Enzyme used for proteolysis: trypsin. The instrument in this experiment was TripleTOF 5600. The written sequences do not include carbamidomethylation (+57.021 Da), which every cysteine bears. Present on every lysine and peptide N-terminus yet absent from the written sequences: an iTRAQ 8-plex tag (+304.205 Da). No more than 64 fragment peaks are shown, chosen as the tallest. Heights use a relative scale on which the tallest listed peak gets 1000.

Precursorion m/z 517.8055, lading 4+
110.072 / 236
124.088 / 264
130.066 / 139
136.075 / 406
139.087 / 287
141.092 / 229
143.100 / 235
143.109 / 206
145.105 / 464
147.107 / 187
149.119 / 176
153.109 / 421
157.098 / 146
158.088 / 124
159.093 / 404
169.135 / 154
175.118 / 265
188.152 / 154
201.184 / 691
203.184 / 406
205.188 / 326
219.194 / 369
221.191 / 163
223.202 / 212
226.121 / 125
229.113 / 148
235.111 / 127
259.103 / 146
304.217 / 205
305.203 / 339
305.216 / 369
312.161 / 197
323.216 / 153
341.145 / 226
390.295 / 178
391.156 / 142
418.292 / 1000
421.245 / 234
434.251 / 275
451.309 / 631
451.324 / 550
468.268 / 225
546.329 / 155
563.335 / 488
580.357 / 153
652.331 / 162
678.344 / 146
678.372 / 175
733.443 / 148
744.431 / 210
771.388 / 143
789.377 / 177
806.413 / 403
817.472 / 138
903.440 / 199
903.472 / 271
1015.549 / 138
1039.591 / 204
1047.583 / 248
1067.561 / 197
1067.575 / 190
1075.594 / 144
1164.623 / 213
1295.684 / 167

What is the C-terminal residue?
R (arginine).

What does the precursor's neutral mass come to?
First m/z − 1.00728, then × 4: 2067.193 Da.

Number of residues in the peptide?
12 amino acid residues.

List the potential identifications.
LLSDKPQDFQIR (confidence 99%)

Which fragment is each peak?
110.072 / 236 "none"
124.088 / 264 "none"
130.066 / 139 "none"
136.075 / 406 "none"
139.087 / 287 "none"
141.092 / 229 "none"
143.100 / 235 "none"
143.109 / 206 "none"
145.105 / 464 "none"
147.107 / 187 "none"
149.119 / 176 "none"
153.109 / 421 "none"
157.098 / 146 "none"
158.088 / 124 "none"
159.093 / 404 "none"
169.135 / 154 "none"
175.118 / 265 "y1"
188.152 / 154 "none"
201.184 / 691 "none"
203.184 / 406 "none"
205.188 / 326 "none"
219.194 / 369 "none"
221.191 / 163 "none"
223.202 / 212 "none"
226.121 / 125 "none"
229.113 / 148 "none"
235.111 / 127 "none"
259.103 / 146 "none"
304.217 / 205 "none"
305.203 / 339 "none"
305.216 / 369 "none"
312.161 / 197 "none"
323.216 / 153 "none"
341.145 / 226 "internal PQD"
390.295 / 178 "a1"
391.156 / 142 "none"
418.292 / 1000 "b1"
421.245 / 234 "none"
434.251 / 275 "none"
451.309 / 631 "none"
451.324 / 550 "none"
468.268 / 225 "none"
546.329 / 155 "none"
563.335 / 488 "y4"
580.357 / 153 "none"
652.331 / 162 "none"
678.344 / 146 "y5"
678.372 / 175 "none"
733.443 / 148 "b4"
744.431 / 210 "b8-H2O²⁺"
771.388 / 143 "none"
789.377 / 177 "y6-NH3"
806.413 / 403 "y6"
817.472 / 138 "none"
903.440 / 199 "none"
903.472 / 271 "y7"
1015.549 / 138 "none"
1039.591 / 204 "none"
1047.583 / 248 "none"
1067.561 / 197 "none"
1067.575 / 190 "none"
1075.594 / 144 "none"
1164.623 / 213 "none"
1295.684 / 167 "none"

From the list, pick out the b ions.
b1 and b4.

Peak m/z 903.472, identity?
m/z 903.472, ion y7, the last 7 residues (PQDFQIR), charge 1+.

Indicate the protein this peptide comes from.
C2 domain-containing protein (DYSF, A0ABI7XT33), residues 246 to 257.